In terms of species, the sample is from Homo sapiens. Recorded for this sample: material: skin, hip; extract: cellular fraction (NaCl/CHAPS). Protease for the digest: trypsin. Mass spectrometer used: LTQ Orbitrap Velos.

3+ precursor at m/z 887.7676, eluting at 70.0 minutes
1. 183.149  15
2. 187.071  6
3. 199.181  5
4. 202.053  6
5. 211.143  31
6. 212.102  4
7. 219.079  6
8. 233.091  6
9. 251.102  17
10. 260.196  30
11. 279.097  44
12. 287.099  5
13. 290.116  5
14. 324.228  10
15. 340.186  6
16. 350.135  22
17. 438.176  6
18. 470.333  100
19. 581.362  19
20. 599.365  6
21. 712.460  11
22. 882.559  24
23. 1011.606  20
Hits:
* YDAM[Oxidation]ALGNHEFDNGVEGLIEPLLK - high
Calculated mass: 2660.2792 Da
Precursor error: +0.7 ppm
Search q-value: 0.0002
Organism: Homo sapiens
Precursor neutral mass: 2660.281 Da
Order not fixed by the main ion series: Y1-D2, M4-V15, G17-L18, I19-E20, P21-L22, L23-K24
Ion assignments:
1. 183.149  15 (internal PL-CO)
2. 187.071  6 (internal DA)
3. 199.181  5 (unknown)
4. 202.053  6 (unknown)
5. 211.143  31 (internal PL)
6. 212.102  4 (unknown)
7. 219.079  6 (internal AM[Oxidation])
8. 233.091  6 (unknown)
9. 251.102  17 (a(2))
10. 260.196  30 (y(2))
11. 279.097  44 (b(2))
12. 287.099  5 (internal DNG)
13. 290.116  5 (internal AM[Oxidation]A)
14. 324.228  10 (internal PLL)
15. 340.186  6 (internal IEP)
16. 350.135  22 (b(3))
17. 438.176  6 (internal GNHE)
18. 470.333  100 (y(4))
19. 581.362  19 (y(5)-H2O)
20. 599.365  6 (unknown)
21. 712.460  11 (y(6))
22. 882.559  24 (y(8))
23. 1011.606  20 (y(9))